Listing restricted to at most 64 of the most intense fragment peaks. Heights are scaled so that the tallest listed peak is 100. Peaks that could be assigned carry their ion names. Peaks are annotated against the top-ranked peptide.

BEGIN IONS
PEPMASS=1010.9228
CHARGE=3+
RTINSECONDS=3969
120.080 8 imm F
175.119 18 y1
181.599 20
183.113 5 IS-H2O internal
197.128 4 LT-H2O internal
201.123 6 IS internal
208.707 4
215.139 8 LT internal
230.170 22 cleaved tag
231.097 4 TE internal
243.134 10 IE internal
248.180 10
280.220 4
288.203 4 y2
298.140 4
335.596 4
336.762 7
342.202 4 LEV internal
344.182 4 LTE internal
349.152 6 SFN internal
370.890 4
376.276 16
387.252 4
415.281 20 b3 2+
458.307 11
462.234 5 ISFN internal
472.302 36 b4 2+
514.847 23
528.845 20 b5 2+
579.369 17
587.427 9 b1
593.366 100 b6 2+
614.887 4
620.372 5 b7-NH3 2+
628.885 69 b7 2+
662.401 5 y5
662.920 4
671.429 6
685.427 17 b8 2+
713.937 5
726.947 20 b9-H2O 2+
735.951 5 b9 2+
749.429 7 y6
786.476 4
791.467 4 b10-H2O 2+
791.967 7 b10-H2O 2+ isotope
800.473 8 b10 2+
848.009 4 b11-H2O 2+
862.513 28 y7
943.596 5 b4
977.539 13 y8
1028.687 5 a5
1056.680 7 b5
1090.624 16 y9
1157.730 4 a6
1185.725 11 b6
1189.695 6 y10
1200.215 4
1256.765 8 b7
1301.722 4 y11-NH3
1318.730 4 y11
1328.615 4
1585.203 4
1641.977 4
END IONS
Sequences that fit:
1. [TMT6plex]-K[TMT6plex]IENLEALTELEVLDISFNLLR: almost certain, 99%
Mods: a TMT 6/10/11-plex tag on the N-terminus and a TMT 6/10/11-plex tag on K1; Calculated mass: 3029.7418 Da; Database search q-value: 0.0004; Order not fixed by the main ion series: I2-E3, F18-L20

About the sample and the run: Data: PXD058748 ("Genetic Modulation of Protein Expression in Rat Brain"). The sample material stems from Rattus norvegicus. Conditions of this sample: material: whole brain. Digest: trypsin. Which instrument and fragmentation? Orbitrap Fusion and HCD.